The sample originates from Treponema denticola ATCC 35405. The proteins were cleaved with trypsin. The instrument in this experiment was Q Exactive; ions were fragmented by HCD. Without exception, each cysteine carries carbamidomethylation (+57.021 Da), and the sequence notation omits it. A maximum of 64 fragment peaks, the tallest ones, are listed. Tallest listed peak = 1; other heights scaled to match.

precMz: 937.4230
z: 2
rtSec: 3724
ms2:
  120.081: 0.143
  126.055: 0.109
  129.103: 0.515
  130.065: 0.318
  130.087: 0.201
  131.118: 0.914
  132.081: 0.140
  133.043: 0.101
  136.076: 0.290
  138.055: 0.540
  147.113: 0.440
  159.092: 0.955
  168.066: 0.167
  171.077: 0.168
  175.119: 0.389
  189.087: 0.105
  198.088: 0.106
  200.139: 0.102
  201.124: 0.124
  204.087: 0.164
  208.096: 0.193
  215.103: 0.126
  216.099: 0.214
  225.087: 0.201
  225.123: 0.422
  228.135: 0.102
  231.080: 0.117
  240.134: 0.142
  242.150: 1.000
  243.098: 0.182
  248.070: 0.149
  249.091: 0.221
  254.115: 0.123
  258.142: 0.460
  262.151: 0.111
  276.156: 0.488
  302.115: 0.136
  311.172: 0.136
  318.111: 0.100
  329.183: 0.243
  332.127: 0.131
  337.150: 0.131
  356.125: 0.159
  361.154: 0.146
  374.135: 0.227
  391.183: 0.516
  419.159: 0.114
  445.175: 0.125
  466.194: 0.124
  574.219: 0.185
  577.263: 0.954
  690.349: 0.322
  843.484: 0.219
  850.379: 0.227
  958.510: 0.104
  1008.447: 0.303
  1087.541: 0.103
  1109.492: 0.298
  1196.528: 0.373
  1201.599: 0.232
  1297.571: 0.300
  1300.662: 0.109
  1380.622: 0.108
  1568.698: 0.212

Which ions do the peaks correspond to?
129.10: y1-H2O
130.09: y1-NH3
133.04: imm C(cam)
147.11: y1
159.09: imm W
171.08: internal-ST-H2O
189.09: internal-ST
198.09: internal-QS-H2O
216.10: internal-QS
225.12: b2-NH3
231.08: internal-TM[+15.9949]-H2O
242.15: b2
248.07: internal-SC
249.09: internal-TM[+15.9949]
258.14: y2-H2O
276.16: y2
302.12: internal-WD
311.17: b3-H2O
329.18: b3
361.15: internal-SCI
391.18: y3
577.26: b5
690.35: y5
850.38: y6
1008.45: y8
1109.49: y9
1196.53: y10
1297.57: b12
1380.62: y12-CH4SO
1568.70: y14-CH4SO

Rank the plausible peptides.
LQSTM[+15.9949]TSTASCIWDEK (very strong, 99%)

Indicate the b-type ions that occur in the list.
b2, b3, b5 and b12.

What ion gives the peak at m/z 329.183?
The peak at m/z 329.183 is b3: the first 3 residues (LQS), charge 1+.